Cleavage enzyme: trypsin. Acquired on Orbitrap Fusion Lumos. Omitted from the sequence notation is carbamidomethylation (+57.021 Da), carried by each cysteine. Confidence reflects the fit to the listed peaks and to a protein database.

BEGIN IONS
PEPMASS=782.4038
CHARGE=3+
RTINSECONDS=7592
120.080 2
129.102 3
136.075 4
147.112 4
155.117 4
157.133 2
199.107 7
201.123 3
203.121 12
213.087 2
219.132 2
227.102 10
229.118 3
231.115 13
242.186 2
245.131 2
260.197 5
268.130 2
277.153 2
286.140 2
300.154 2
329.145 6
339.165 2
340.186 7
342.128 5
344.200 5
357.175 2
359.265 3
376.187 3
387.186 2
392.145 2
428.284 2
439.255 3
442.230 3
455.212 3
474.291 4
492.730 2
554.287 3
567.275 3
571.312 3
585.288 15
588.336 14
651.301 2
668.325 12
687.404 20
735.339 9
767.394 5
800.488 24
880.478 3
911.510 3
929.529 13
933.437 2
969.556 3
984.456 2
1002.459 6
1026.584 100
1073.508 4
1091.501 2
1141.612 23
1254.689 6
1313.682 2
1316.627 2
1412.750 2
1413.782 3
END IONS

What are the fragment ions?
{"y1+": 147.112, "y2+": 260.197, "y3+": 359.265, "y4+": 474.291, "y5+": 588.336, "y6+": 687.404, "y7+": 800.488, "y8+": 929.529, "y9+": 1026.584, "y10+": 1141.612, "y10++": 571.312, "y11+": 1254.689, "y13+": 1412.750, "b2+": 231.115, "b3+": 344.200, "b6+": 735.339, "b8+": 933.437, "b10+": 1091.501, "y1-H2O+": 129.102, "y2-H2O+": 242.186, "y8-H2O+": 911.510, "b9-H2O+": 1002.459, "b10-H2O+": 1073.508, "a2+": 203.121, "PT internal": 199.107, "LD-CO internal": 201.123, "DP internal": 213.087, "EP internal": 227.102, "LD internal": 229.118, "ML internal": 245.131, "PTS-H2O internal": 268.130, "PTS internal": 286.140, "ALD internal": 300.154, "VND internal": 329.145, "PEL internal": 340.186, "DEP internal": 342.128, "PTSA internal": 357.175, "LFD internal": 376.187, "SALD internal": 387.186, "FDE internal": 392.145, "PELV internal": 439.255, "LVND internal": 442.230, "LDPE internal": 455.212, "PTSALD internal": 585.288, "PELVND internal": 668.325, "imm(F)": 120.080}

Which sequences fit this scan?
VMLFDEPTSALDPELVNDVLK (99%)

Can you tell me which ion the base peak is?
The ion at m/z 1026.584 is y9+, corresponding to the last 9 residues (PELVNDVLK), charge 1+.

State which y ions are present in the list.
y1, y2, y3, y4, y5, y6, y7, y8, y9, y10, y11 and y13.

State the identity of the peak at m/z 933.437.
m/z 933.437 is labelled b8+, which refers to the first 8 residues (VMLFDEPT), charge 1+.

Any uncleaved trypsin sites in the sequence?
No.